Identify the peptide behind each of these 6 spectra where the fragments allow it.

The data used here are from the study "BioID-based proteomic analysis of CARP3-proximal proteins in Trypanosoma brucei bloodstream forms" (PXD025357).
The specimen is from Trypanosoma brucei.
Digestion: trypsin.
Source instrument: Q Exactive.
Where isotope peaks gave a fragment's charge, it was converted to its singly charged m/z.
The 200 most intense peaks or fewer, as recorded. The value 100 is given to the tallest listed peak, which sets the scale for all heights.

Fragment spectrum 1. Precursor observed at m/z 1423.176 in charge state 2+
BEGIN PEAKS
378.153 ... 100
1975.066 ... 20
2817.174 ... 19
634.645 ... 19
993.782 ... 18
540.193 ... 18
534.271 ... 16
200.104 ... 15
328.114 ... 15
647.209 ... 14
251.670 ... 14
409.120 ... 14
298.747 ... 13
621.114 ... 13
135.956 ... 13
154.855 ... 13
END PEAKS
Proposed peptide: [Gln->pyro-Glu]-QTPDDVEIVEGEFDDKEIAVVMAQGK
Posterior probability: 60%
Lower-ranked matches: nothing close
Ions assigned: b(5) 540.193; y(5) 534.271

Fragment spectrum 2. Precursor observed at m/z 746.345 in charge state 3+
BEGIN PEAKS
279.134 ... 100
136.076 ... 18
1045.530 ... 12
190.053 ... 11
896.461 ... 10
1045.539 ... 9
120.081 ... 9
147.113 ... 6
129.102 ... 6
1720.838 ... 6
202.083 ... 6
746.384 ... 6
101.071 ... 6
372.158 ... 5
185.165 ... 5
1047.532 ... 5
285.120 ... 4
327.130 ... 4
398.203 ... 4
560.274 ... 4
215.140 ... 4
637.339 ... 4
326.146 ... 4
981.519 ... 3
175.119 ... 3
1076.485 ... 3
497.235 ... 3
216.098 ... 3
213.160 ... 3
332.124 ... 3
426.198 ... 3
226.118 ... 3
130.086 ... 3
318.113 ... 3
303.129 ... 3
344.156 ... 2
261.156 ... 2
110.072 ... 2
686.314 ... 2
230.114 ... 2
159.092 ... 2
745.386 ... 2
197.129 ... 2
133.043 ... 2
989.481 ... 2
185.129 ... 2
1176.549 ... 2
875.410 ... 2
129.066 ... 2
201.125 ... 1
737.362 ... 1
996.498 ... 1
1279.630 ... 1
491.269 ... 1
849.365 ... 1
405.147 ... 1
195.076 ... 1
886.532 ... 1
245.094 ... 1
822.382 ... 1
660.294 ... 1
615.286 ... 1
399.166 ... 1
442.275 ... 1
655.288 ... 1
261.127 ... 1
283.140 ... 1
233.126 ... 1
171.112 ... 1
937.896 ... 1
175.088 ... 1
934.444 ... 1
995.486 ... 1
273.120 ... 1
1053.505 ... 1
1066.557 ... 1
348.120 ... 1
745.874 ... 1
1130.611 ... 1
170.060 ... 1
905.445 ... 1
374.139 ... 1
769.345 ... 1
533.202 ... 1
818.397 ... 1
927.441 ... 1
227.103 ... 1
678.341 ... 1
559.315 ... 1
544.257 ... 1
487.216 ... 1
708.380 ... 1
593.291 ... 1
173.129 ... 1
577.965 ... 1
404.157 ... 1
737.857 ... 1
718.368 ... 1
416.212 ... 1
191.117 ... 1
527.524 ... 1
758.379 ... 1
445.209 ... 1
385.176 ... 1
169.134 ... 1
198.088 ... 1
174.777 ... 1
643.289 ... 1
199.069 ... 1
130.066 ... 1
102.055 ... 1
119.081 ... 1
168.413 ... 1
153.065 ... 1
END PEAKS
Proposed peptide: [Acetyl]-M[Oxidation]QSQPDNVAYPM[Oxidation]ELQAVNK
Posterior probability: 90%
Lower-ranked matches: nothing close
Ions assigned: imm. Y 136.076; b(1) 190.053; y(9) 1045.539; y(1) 147.113; y(1)-H2O 129.102; imm. Q 101.071; y(1)-NH3 130.086; b(2) 318.113; y(2) 261.156; y(11) 1279.630; b(3) 405.147; b(4) 533.202; y(5) 559.315; imm. E 102.055

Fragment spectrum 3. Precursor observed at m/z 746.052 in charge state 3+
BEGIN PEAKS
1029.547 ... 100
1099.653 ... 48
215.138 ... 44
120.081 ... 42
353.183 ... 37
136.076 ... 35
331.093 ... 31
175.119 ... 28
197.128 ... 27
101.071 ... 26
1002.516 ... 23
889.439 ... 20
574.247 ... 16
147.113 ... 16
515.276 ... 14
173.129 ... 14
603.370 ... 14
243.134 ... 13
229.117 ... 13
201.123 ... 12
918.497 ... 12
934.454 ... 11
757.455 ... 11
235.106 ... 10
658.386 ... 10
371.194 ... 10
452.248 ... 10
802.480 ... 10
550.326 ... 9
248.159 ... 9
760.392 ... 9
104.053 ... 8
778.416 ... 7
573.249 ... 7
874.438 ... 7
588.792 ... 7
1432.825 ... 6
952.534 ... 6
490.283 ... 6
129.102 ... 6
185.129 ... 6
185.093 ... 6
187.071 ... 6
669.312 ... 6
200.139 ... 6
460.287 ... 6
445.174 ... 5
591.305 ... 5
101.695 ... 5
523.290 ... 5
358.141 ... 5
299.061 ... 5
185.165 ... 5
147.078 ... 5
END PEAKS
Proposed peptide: EIQVALFSATM[Oxidation]PDDVLELTK
Posterior probability: 90%
Lower-ranked matches: nothing close
Ions assigned: y(9) 1029.547; a(2) 215.138; imm. F 120.081; b(3)-H2O 353.183; imm. Q 101.071; y(1) 147.113; y(9)++ 515.276; y(5) 603.370; b(2) 243.134; int. FS 235.106; b(3) 371.194; b(4)-H2O 452.248; y(2) 248.159; imm. M 104.053; y(10)++ 588.792; y(4) 490.283; y(1)-H2O 129.102; int. AL 185.129; int. PDDVLE 669.312; b(5)-H2O 523.290

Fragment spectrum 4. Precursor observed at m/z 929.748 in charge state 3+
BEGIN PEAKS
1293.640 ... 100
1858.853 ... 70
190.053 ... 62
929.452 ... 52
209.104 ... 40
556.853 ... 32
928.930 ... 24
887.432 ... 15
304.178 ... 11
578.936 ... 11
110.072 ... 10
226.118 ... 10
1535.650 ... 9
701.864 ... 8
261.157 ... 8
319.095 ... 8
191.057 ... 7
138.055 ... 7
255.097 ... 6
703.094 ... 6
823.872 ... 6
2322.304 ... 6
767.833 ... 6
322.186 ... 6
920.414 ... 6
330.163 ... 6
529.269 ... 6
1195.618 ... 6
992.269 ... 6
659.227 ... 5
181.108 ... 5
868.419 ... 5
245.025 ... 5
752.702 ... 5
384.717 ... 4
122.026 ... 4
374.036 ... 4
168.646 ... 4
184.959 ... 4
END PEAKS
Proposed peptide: [Acetyl]-M[Oxidation]ESTDTEVTAQENPPTADVTHVDNK
Posterior probability: 60%
Lower-ranked matches: nothing close
Ions assigned: y(12) 1293.640; b(1) 190.053; imm. H 110.072; y(2) 261.157; b(2) 319.095; b(1) isotope 191.057; b(2)-CH4SO 255.097; int. TEV 330.163; y(16)++ 868.419

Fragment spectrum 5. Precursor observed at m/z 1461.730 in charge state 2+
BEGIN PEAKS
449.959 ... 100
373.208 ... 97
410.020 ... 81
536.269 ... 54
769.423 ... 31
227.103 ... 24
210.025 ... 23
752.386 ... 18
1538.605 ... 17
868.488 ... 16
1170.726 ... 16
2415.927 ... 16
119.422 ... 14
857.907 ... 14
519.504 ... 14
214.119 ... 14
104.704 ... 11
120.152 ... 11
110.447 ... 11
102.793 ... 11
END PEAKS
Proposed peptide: TLQNVNVVIATYNDPVM[Oxidation]GDVQVYPEK
Posterior probability: 60%
Lower-ranked matches: nothing close
Ions assigned: y(3) 373.208; y(4) 536.269; b(7) 769.423; b(7)-NH3 752.386; b(8) 868.488

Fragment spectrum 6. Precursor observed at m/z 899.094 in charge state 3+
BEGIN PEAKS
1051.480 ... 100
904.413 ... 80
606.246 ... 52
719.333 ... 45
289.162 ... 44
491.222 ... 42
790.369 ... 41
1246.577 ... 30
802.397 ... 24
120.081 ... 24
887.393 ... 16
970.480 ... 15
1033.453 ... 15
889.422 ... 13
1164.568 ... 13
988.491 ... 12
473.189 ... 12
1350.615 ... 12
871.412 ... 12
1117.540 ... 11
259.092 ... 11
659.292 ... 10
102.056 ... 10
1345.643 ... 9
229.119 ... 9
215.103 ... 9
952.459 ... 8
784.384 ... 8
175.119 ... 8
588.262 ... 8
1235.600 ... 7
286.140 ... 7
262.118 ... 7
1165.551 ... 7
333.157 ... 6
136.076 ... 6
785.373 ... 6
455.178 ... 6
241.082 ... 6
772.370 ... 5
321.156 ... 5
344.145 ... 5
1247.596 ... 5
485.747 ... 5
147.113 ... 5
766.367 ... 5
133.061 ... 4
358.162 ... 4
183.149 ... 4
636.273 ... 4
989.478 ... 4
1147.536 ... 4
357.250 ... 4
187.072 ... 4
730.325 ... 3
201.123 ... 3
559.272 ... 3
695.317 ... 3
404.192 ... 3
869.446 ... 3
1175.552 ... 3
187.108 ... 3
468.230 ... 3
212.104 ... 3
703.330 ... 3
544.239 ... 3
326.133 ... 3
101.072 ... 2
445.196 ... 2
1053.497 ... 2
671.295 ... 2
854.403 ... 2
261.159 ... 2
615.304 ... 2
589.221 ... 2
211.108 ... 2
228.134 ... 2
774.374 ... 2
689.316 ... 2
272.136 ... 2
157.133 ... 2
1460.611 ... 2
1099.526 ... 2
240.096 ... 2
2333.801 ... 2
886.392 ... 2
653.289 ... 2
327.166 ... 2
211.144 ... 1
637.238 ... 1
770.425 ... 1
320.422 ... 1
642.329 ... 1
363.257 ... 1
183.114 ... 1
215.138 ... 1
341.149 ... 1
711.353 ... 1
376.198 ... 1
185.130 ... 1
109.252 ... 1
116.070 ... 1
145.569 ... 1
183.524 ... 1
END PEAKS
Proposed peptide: VGSTQDTLSVEEVDALFNALDSDNR
Posterior probability: 99%
Lower-ranked matches: nothing close
Ions assigned: y(9) 1051.480; y(8) 904.413; y(5) 606.246; y(6) 719.333; y(2) 289.162; y(4) 491.222; y(7) 790.369; b(12) 1246.577; b(8) 802.397; imm. F 120.081; y(8)-NH3 887.393; b(10)-H2O 970.480; b(9) 889.422; y(10) 1164.568; b(10) 988.491; int. EEVD 473.189; y(12) 1350.615; b(9)-H2O 871.412; b(11) 1117.540; int. EE 259.092; imm. E 102.056; b(13) 1345.643; int. VE 229.119; int. VD 215.103; b(8)-H2O 784.384; y(1) 175.119; b(6) 588.262; y(11) 1235.600; int. VDA 286.140; int. FN 262.118; int. FNA 333.157; b(8)-NH3 785.373; int. EE-H2O 241.082; y(7)-H2O 772.370; int. EVD 344.145; int. VEE 358.162; y(10)-NH3 1147.536; int. DA 187.072; int. LS 201.123; y(3) 404.192; int. SV 187.108; int. EVD-H2O 326.133; imm. Q 101.072; int. SVEE 445.196; b(7)-H2O 671.295; y(15)++ 854.403; int. LF 261.159; y(5)-NH3 589.221; int. VE-H2O 211.108; b(7) 689.316; y(2)-NH3 272.136; int. AL-CO 157.133; b(11)-H2O 1099.526; y(8)-H2O 886.392; b(4)-H2O 327.166; int. LS-H2O 183.114; int. TL 215.138; int. AL 185.130